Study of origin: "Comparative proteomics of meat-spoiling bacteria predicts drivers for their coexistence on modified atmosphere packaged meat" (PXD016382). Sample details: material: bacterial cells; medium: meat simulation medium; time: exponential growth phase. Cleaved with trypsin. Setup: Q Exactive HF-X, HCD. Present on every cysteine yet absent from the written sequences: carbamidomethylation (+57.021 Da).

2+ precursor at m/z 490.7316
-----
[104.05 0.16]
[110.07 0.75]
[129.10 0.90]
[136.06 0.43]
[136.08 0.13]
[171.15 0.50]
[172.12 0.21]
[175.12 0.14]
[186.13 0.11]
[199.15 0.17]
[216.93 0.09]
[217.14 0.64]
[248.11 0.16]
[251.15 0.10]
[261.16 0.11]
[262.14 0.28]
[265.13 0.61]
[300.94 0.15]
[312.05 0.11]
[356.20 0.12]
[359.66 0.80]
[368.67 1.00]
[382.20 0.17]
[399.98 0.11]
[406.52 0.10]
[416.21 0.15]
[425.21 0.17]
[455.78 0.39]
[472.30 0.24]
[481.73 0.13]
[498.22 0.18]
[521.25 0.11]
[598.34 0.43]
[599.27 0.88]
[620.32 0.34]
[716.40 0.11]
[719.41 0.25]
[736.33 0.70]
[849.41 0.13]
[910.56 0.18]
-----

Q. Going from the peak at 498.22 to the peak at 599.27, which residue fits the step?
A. The difference is 101.05, which corresponds to threonine (T), residue mass 101.05.

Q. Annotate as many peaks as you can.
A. y1+ +R = 175.12; y3+ +CY = 498.22; y4+ +T = 599.27; y5+ +H = 736.33; y5++ = 368.67; y6+ +L = 849.41; y6++ = 425.21; b3+ +MLH = 382.20; y5-H2O++ = 359.66; y6-H2O++ = 416.21; a2+ = 217.14; parent-H2O++ = 481.73; int. LH = 251.15; immonium M = 104.05; immonium H = 110.07; immonium Y = 136.08

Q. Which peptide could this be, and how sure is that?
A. MLHTCYR
ID confidence: 99%

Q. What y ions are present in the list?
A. y1, y3, y4, y5 and y6.

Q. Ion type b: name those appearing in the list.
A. b3.